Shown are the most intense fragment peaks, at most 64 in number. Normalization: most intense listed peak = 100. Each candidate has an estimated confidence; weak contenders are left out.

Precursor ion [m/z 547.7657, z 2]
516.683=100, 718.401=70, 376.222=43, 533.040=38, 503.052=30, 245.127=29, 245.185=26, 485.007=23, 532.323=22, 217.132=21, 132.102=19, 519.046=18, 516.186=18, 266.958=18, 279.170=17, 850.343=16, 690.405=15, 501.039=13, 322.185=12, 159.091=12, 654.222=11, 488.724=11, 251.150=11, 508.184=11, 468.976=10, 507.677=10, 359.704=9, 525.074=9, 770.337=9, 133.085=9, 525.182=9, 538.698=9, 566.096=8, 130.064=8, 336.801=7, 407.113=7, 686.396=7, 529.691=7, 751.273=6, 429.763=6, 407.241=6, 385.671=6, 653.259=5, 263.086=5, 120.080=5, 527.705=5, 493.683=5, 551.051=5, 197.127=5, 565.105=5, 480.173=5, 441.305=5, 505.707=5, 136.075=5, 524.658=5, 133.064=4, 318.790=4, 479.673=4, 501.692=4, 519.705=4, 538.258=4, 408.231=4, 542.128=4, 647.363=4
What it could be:
  MMFDEPVLL (high)
Modifications: none
Elemental formula: C50H79N9O14S2
Calculated mass: 1093.5188 Da
Cleavages seen: 6 of 8
Protein match: E3 ubiquitin-protein ligase MYCBP2 (MYCBP2, O75592)
Residues: 1317-1325
Species: Homo sapiens
Observed mass: 1093.517 Da
Peak labels:
y2: 245.185
y1: 132.102
b7: 850.343
b5: 654.222
b4: 525.182
b6: 751.273
b2: 263.086
imm F: 120.080
y4: 441.305

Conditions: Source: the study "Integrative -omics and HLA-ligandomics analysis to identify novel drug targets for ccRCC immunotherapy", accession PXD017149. organism=Homo sapiens. Sample conditions: material: tumor tissue; clinical group: clear cell renal cell carcinoma; extract: HLA class I peptides (W6/32 immunoprecipitation). The peptides were not produced by a protease digestion step. Instrument: LTQ Orbitrap (fragmentation by HCD).